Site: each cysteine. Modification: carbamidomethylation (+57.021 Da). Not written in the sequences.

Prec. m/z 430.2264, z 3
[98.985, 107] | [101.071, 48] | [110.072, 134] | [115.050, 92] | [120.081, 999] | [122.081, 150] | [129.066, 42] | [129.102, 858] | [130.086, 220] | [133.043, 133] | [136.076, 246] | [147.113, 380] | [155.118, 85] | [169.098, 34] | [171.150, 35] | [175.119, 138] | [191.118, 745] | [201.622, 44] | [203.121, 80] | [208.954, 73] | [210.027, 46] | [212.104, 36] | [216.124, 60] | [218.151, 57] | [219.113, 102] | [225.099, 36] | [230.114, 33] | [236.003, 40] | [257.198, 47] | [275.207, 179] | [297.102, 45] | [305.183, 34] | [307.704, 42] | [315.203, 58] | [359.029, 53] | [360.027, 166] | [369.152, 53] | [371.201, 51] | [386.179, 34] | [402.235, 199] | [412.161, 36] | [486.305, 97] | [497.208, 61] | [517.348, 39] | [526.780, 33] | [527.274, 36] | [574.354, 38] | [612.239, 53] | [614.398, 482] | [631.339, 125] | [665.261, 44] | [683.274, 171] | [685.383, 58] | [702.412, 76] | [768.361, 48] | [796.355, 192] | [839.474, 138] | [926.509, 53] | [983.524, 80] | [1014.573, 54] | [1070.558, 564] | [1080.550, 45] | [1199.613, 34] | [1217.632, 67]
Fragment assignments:
147.113	y1 +K
275.207	y2 +K
574.354	y5 +DAI
702.412	y6 +Q
839.474	y7 +H
926.509	y8 +S
983.524	y9 +G
1070.558	y10 +S
1217.632	y11 +F
219.113	b2 +AF
129.102	y1-H2O
130.086	y1-NH3
257.198	y2-H2O
685.383	y6-NH3
526.780	y10-H2O++
527.274	y10-NH3++
1199.613	y11-H2O
191.118	a2
225.099	int SH
369.152	int SGSH
101.071	imm Q
110.072	imm H
120.081	imm F
Candidate peptides: {"AFSGSHQDAIKK": "99%"}
PTMs: none
Formula: C56H89N17O18
Monoisotopic mass: 1287.6571 Da
Precursor error: +0.2 ppm
Share of listed intensity explained: 58%
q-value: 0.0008
Observed mass: 1287.657 Da
Order not fixed by the main ion series: D8-I10

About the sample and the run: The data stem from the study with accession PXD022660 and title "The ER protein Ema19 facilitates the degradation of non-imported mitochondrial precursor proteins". Species in the dataset: Chlamydomonas reinhardtii and Saccharomyces cerevisiae. Experimental condition: material: cell lysate; medium: full medium with 2% glucose; extract: GFP-Trap co-immunoprecipitation, on-bead tryptic digest. Proteins were cut into peptides with trypsin. These spectra were measured on Q Exactive HF. These are deconvoluted peaks, so an ion of higher charge, the precursor included, can appear at its 1+ m/z.